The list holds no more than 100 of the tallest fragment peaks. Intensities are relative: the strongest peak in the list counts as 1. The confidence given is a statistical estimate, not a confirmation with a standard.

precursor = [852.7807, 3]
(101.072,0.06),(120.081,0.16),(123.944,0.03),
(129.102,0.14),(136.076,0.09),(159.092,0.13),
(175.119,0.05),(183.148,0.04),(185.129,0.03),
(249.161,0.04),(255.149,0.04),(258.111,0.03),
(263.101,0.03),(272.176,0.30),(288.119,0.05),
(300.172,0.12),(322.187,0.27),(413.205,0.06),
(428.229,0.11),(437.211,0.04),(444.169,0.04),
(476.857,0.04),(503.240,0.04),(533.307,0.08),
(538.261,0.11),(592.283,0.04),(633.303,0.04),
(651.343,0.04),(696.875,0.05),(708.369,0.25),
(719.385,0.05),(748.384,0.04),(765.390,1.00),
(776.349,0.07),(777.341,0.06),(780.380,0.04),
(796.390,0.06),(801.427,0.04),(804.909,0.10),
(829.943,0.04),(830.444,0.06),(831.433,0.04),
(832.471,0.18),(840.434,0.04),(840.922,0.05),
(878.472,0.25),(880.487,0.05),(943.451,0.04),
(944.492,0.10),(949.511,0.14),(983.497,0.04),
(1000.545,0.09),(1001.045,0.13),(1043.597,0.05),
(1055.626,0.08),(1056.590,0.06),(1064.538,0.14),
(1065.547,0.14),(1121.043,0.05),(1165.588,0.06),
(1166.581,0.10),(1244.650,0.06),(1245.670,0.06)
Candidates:
1. WIQYKIPLSDFTDAIGGITDFR | secure
Monoisotopic mass: 2555.3060 Da | Error: +5.6 ppm | Protein match: Gliding motility protein SprA N-terminal domain-containing protein (Celly_1877, F0RCK3) | Protein positions: 1220-1241 | Taxon: Cellulophaga lytica
Peaks accounted for: 101.07 is immonium Q | 120.08 is immonium F | 136.08 is immonium Y | 159.09 is immonium W | 175.12 is y1 | 185.13 is AI internal | 263.10 is DF internal | 272.18 is a2 | 288.12 is TDA internal | 300.17 is b2 | 322.19 is y2 | 413.21 is PLSD internal | 428.23 is b3 | 437.21 is y3 | 533.31 is IQYK internal | 538.26 is y4 | 651.34 is y5 | 708.37 is y6 | 719.39 is b5 | 765.39 is y7 | 832.47 is b6 | 878.47 is y8 | 944.49 is b17-H2O 2+ | 949.51 is y9 | 1064.54 is y10 | 1065.55 is y10 iso1 | 1165.59 is y11

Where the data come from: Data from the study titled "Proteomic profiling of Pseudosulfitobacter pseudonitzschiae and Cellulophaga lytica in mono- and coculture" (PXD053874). Species listed for the study: Cellulophaga lytica and Pseudosulfitobacter pseudonitzschiae. Sample conditions: material: cells from agar colonies; medium: RMAR agar (1.2% agar). Protein digestion was performed with trypsin. Acquisition details: instrument Orbitrap Exploris 480, fragmentation HCD.